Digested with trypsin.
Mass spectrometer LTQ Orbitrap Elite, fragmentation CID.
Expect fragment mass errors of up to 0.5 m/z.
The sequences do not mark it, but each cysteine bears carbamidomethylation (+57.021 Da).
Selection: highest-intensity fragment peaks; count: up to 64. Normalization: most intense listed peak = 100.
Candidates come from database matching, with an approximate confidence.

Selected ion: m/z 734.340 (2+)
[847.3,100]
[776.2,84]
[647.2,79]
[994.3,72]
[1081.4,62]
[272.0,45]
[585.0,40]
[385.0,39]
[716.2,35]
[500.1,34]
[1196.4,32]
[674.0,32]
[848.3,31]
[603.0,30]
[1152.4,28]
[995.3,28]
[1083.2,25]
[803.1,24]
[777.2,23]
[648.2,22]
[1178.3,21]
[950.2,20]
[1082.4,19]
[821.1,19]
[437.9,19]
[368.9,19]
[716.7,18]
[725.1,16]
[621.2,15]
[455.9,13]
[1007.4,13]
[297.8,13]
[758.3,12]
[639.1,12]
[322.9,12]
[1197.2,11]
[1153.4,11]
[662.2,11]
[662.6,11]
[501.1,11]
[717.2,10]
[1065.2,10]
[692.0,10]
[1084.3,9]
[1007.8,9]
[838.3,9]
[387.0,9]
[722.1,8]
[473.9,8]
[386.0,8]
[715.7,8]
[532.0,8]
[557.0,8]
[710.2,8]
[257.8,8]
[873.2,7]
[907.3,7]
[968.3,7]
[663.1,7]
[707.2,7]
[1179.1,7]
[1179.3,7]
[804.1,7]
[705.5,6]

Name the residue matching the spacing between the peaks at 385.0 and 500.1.
Gap 115.1: aspartate (D), residue mass 115.0.

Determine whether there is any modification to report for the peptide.
No modifications to list.

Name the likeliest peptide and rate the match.
EGEASFAEFDLPR 0.99

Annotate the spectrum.
272.0 y2; 297.8 b3-18; 368.9 b4-18; 385.0 y3; 386.0 y3 M+1; 387.0 b4; 455.9 b5-18; 473.9 b5; 500.1 y4; 501.1 y4 M+1; 603.0 b6-18; 621.2 b6; 647.2 y5; 648.2 y5 M+1; 674.0 b7-18; 692.0 b7; 725.1 precursor-18^2; 776.2 y6; 777.2 y6 M+1; 803.1 b8-18; 804.1 b8-18 M+1; 821.1 b8; 847.3 y7; 848.3 y7 M+1; 950.2 b9-18; 968.3 b9; 994.3 y8; 995.3 y8 M+1; 1065.2 b10-18; 1081.4 y9; 1082.4 y9 M+1; 1083.2 b10; 1084.3 b10 M+1; 1152.4 y10; 1153.4 y10 M+1; 1178.3 b11-18; 1196.4 b11; 1197.2 b11 M+1

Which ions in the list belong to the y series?
y2, y3, y4, y5, y6, y7, y8, y9 and y10.

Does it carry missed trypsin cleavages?
It has none.

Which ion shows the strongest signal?
You are looking at y7 at m/z 847.3, which corresponds to the last 7 residues (AEFDLPR), charge 1+.